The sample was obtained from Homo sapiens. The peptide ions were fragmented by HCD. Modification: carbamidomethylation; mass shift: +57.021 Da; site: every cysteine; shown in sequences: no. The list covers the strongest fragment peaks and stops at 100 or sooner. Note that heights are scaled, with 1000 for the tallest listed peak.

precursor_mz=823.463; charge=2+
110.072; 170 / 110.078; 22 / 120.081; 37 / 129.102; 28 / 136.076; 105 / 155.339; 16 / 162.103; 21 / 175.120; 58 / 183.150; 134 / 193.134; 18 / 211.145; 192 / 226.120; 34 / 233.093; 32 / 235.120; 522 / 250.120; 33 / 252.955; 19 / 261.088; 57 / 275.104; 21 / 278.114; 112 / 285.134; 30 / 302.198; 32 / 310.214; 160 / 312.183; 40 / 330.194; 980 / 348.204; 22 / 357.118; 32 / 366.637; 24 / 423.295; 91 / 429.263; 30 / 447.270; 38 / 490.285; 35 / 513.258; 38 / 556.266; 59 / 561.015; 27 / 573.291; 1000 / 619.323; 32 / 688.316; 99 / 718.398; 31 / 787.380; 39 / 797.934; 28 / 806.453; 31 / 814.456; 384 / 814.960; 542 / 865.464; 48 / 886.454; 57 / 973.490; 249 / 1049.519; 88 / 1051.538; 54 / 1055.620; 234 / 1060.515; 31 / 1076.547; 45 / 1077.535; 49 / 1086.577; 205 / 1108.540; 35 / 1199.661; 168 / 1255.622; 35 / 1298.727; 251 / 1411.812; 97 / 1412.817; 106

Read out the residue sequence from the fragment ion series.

The precursor m/z of 823.463 at charge 2+ translates to a neutral mass of 1644.911 Da.

y series (read from the C-terminus; start 19.018, water plus a proton):
y1 175.120: +156.102 = R
y 573.291: +398.171 = a gap of unknown composition
y 688.316: +115.025 = D
y 787.380: +99.064 = V
y 886.454: +99.074 = V
y 973.490: +87.036 = S
y 1086.577: +113.087 = L/I
y 1199.661: +113.084 = L/I
y 1298.727: +99.066 = V
y 1411.812: +113.085 = L/I
The gap from the last y ion to the whole peptide (MH+) is 234.11, which corresponds to tentatively A + Y, or F + S, or H + P, order unknown

The b ions, taken from the N-terminus, build up from a proton (1.007):
b2 235.120: +234.113 = tentatively A + Y, or F + S, or H + P, order unknown
b3 348.204: +113.084 = L/I
b4 447.270: +99.066 = V

These singly charged ions give only part of the sequence: [234.113]LVLLSVVD[398.171]R. Each L may be isoleucine.

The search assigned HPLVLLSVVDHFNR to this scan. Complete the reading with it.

234.113 Da is HP, whose residues add up to 234.112.
398.171 Da is HFN, whose residues add up to 398.170.
The peptide's calculated mass is 1644.910 Da.

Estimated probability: 0.99
Peak annotations: immonium H = 110.07 | immonium F = 120.08 | y1 = 175.12 | PL-CO internal = 183.15 | PL internal = 211.15 | b2 = 235.12 | HF internal = 285.13 | PLV internal = 310.21 | b3-H2O = 330.19 | b3 = 348.20 | PLVL internal = 423.30 | b4-H2O = 429.26 | b4 = 447.27 | y4-NH3 = 556.27 | y4 = 573.29 | y5 = 688.32 | y6 = 787.38 | precursor-H2O²⁺ = 814.46 | precursor-NH3²⁺ = 814.96 | y7 = 886.45 | y8 = 973.49 | b10-H2O = 1055.62 | y9 = 1086.58 | y10 = 1199.66 | y11 = 1298.73 | y12 = 1411.81 | y12 isotope = 1412.82